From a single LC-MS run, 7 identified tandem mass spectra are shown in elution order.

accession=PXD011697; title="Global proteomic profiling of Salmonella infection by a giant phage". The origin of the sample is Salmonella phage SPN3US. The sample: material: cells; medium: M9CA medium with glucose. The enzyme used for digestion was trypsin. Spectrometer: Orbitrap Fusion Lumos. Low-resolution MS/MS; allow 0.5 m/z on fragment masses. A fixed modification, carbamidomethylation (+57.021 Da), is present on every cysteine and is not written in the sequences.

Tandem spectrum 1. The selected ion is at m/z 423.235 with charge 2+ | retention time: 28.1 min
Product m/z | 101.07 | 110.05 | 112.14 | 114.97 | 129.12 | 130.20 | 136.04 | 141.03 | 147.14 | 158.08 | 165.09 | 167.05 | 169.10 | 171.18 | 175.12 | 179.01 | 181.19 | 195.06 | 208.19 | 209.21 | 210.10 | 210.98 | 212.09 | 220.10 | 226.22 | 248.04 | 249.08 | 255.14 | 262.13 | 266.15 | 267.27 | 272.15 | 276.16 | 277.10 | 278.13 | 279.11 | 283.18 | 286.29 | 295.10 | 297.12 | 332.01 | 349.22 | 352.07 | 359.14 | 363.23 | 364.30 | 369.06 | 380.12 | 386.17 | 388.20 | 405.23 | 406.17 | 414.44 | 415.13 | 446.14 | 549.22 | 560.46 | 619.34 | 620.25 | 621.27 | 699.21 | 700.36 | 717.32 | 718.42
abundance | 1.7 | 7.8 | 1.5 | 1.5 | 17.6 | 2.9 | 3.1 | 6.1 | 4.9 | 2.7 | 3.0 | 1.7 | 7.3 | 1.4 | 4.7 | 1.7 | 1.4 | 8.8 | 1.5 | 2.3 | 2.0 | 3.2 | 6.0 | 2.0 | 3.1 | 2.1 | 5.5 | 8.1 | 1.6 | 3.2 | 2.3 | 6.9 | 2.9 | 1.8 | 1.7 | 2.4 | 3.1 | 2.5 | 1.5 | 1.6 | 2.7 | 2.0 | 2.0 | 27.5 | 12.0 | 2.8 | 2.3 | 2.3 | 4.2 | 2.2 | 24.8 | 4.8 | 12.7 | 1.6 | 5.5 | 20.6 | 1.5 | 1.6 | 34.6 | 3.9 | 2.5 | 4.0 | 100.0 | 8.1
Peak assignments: 175.12 y1 | 272.15 y2 | 386.17 y3 | 549.22 y4 | 620.25 y5 | 717.32 y6 | 359.14 y6 2+ | 226.22 b2 | 158.08 y1-NH3 | 255.14 y2-NH3 | 700.36 y6-NH3 | 209.21 b2-NH3 | 279.11 b3-H2O | 414.44 parent-H2O 2+ | 136.04 imm(Y) | 621.27 y5 isotope | 718.42 y6 isotope
Candidates, best first:
- KPAYNPR (99%)
Formula: C38H60N12O10
Order not shown by the fragments: none

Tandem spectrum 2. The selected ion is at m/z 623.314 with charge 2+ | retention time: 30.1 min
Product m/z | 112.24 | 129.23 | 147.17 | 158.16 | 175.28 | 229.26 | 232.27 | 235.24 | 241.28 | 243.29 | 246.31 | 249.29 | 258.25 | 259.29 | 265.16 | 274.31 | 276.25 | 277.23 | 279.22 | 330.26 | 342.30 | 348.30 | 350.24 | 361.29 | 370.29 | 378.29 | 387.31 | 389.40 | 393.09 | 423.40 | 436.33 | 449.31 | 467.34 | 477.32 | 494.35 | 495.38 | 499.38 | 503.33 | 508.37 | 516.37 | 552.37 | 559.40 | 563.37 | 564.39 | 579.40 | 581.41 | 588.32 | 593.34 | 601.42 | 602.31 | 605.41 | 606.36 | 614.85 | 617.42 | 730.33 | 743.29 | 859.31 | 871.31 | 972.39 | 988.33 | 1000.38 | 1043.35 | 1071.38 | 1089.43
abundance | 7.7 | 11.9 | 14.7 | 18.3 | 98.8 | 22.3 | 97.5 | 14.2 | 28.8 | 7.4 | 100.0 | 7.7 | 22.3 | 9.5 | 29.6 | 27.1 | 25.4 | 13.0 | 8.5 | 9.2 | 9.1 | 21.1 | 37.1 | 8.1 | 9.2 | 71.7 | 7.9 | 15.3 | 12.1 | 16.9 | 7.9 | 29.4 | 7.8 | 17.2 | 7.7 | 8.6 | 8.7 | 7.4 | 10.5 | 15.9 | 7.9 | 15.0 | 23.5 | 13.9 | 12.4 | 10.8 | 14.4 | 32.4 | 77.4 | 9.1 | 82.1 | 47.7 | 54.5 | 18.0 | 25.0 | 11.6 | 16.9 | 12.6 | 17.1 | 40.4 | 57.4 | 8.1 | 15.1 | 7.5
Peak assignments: 175.28 y1 | 246.31 y2 | 503.33 y4 | 617.42 y5 | 730.33 y6 | 859.31 y7 | 988.33 y8 | 258.25 b2 | 387.31 b3 | 516.37 b4 | 743.29 b6 | 871.31 b7 | 436.33 b7 2+ | 1000.38 b8 | 158.16 y1-NH3 | 229.26 y2-NH3 | 241.28 b2-NH3 | 370.29 b3-NH3 | 499.38 b4-NH3
Candidates, best first:
- TREELNQEAR (99%)
Formula: C49H84N18O20
Order not shown by the fragments: T1-R2

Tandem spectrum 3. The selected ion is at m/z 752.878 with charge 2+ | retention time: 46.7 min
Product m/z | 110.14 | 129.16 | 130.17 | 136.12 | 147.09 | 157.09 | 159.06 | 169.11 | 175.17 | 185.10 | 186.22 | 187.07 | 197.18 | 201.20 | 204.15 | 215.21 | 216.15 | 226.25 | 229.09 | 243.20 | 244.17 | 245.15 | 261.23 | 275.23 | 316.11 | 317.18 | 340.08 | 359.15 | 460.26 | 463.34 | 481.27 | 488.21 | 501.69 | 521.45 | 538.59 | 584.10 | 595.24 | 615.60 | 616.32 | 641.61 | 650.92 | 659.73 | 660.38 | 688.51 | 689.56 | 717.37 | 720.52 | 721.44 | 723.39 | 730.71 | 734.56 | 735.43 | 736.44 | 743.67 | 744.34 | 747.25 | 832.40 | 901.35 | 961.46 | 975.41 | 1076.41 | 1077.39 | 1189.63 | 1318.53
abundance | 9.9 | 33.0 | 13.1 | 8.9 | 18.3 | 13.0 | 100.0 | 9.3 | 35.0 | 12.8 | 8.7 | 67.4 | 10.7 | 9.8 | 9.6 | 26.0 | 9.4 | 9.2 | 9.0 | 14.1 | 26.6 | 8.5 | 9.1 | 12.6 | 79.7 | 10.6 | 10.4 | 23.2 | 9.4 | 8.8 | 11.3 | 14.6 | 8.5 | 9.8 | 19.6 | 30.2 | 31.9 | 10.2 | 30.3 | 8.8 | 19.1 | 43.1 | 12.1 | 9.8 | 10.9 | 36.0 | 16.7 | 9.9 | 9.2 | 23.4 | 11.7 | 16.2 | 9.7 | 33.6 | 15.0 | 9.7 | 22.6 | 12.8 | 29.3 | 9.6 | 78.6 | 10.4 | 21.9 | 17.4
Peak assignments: 175.17 y1 | 359.15 y3 | 488.21 y4 | 616.32 y5 | 717.37 y6 | 832.40 y7 | 961.46 y8 | 481.27 y8 2+ | 1076.41 y9 | 1189.63 y10 | 595.24 y10 2+ | 1318.53 y11 | 659.73 y11 2+ | 187.07 b2 | 316.11 b3 | 157.09 y1-H2O | 169.11 b2-H2O | 159.06 a2 | 743.67 parent-H2O 2+ | 1077.39 y9 isotope
Candidates, best first:
- SVEIDEDTKEALR (99%)
Formula: C62H105N17O26
Order not shown by the fragments: S1-V2, A11-L12

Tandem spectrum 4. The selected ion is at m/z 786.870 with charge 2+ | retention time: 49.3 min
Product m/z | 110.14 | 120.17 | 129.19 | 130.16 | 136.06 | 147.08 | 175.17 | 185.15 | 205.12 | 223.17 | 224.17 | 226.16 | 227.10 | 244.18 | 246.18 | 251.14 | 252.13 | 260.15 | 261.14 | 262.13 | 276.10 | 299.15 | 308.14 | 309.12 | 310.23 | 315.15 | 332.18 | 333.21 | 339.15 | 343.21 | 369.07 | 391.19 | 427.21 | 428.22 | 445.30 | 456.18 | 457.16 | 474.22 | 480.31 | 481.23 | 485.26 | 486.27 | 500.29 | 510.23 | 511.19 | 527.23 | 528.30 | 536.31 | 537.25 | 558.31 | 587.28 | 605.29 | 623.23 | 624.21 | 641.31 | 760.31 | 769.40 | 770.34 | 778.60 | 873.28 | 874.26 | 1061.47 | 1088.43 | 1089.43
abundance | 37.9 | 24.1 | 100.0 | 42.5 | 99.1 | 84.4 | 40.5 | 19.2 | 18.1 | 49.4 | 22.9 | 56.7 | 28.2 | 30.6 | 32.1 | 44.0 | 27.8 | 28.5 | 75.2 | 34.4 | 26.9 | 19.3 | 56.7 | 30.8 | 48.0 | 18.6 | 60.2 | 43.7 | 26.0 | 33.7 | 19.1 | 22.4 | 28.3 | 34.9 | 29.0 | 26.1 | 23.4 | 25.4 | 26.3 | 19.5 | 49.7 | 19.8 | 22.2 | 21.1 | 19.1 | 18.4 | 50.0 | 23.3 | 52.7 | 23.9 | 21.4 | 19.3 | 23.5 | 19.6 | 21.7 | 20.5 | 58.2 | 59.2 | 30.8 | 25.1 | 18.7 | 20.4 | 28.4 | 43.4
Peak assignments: 147.08 y1 | 310.23 y2 | 587.28 y4 | 536.31 y8 2+ | 251.14 b2 | 760.31 b6 | 873.28 b7 | 129.19 y1-H2O | 456.18 y3-NH3 | 485.26 b4-NH3 | 223.17 a2 | 474.22 a4 | 110.14 imm(H) | 136.06 imm(Y) | 486.27 b4-NH3 isotope
Candidates, best first:
- SYNHEEILNYYK (99%)
Formula: C72H101N17O23
Order not shown by the fragments: S1-Y2, N3-H4, N9-Y10

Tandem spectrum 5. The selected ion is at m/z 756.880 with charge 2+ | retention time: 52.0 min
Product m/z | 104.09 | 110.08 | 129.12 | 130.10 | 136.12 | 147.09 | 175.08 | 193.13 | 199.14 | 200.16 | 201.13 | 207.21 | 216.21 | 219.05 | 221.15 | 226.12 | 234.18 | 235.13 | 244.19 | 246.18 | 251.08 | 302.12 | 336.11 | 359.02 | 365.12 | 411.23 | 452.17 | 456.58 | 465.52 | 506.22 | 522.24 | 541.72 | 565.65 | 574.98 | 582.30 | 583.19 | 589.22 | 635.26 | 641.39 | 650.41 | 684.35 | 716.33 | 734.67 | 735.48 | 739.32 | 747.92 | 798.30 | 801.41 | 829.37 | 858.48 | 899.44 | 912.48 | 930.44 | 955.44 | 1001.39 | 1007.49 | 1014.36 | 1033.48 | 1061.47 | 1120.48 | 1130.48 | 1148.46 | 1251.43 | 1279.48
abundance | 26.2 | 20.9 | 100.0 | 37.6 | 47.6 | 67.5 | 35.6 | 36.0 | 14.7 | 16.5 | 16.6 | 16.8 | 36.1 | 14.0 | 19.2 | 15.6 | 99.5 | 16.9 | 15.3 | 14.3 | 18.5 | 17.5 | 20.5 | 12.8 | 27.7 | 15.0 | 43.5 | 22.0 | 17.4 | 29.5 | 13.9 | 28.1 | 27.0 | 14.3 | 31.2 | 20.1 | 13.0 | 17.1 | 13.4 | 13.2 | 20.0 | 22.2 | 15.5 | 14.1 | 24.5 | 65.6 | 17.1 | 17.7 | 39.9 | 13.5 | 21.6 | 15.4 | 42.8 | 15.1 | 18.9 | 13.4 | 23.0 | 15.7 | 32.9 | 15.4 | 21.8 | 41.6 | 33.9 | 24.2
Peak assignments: 147.09 y1 | 234.18 y2 | 365.12 y3 | 452.17 y4 | 583.19 y5 | 684.35 y6 | 1007.49 y9 | 582.30 y10 2+ | 506.22 b4 | 716.33 b6 | 829.37 b7 | 930.44 b8 | 1061.47 b9 | 1148.46 b10 | 574.98 b10 2+ | 1279.48 b11 | 129.12 y1-H2O | 912.48 b8-H2O | 1130.48 b10-H2O | 801.41 a7 | 1033.48 a9 | 1120.48 a10 | 747.92 parent-H2O 2+ | 104.09 imm(M)
Candidates, best first:
- YADRPIITMSMSK (99%)
Formula: C65H109N17O20S2
Order not shown by the fragments: Y1-D3, P5-I6

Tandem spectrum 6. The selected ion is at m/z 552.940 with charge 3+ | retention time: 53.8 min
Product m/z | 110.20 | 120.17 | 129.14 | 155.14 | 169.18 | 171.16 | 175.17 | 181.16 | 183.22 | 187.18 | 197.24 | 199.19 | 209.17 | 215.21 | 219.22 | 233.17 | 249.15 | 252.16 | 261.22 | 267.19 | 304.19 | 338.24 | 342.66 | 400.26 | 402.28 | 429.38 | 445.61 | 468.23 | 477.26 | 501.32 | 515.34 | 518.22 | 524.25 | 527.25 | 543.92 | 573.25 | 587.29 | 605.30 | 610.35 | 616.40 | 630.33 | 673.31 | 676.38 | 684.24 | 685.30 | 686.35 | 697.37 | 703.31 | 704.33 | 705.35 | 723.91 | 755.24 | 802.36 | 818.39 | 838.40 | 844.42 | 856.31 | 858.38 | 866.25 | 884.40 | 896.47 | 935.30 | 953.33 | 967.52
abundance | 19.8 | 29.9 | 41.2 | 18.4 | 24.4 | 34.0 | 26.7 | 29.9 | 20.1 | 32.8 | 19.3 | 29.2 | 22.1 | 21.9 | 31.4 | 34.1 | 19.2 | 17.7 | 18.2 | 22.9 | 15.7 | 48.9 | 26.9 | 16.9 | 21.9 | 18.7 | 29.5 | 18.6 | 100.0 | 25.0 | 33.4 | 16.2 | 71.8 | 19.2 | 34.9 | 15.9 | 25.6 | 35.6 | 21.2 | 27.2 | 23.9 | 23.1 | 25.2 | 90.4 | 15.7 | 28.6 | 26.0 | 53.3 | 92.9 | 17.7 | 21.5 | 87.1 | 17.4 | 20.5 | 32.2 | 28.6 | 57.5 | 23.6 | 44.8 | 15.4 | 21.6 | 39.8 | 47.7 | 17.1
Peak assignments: 175.17 y1 | 338.24 y2 | 524.25 y4 | 684.24 y5 | 342.66 y5 2+ | 755.24 y6 | 856.31 y7 | 953.33 y8 | 477.26 y8 2+ | 518.22 b4 | 605.30 b5 | 704.33 b6 | 686.35 b6-H2O | 676.38 a6 | 120.17 imm(F) | 685.30 y5 isotope | 705.35 b6 isotope
Candidates, best first:
- KEFLSVPTACGEYR (99%)
Formula: C73H113N19O23S
Order not shown by the fragments: K1-L4, G11-E12

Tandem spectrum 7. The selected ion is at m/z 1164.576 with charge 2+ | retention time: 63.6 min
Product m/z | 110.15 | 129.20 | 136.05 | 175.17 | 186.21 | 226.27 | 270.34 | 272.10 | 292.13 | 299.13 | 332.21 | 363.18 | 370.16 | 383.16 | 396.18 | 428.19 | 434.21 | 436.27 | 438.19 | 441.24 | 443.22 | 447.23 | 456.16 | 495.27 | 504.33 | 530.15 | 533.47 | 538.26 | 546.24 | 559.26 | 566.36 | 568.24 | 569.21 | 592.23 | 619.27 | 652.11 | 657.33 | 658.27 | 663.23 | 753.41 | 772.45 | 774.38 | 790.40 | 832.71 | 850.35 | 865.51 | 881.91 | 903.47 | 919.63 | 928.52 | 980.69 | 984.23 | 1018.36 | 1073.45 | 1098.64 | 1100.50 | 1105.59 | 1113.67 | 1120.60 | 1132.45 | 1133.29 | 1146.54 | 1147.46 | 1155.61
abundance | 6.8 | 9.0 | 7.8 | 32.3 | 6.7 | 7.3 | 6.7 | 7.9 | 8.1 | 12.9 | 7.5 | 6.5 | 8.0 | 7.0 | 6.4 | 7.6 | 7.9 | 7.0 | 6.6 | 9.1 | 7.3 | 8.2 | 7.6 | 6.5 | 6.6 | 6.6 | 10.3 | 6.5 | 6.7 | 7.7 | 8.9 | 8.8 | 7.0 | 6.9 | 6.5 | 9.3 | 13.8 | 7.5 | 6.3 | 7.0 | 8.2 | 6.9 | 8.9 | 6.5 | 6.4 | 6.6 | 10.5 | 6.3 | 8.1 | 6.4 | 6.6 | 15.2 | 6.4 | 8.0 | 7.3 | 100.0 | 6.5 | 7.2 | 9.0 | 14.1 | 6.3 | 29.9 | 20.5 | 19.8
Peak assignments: 332.21 y3 | 447.23 y4 | 619.27 y6 | 881.91 y16 2+ | 299.13 b3 | 370.16 b4 | 566.36 b6 | 663.23 b7 | 1146.54 y11-NH3 | 538.26 a6 | 1155.61 parent-H2O 2+ | 110.15 imm(H) | 136.05 imm(Y)
Candidates, best first:
- ALNAPVPMYAHVSMINGDDGKK (90%)
Formula: C101H162N28O31S2
Order not shown by the fragments: A1-N3, P5-V6, M8-N16, G17-D18, G20-K22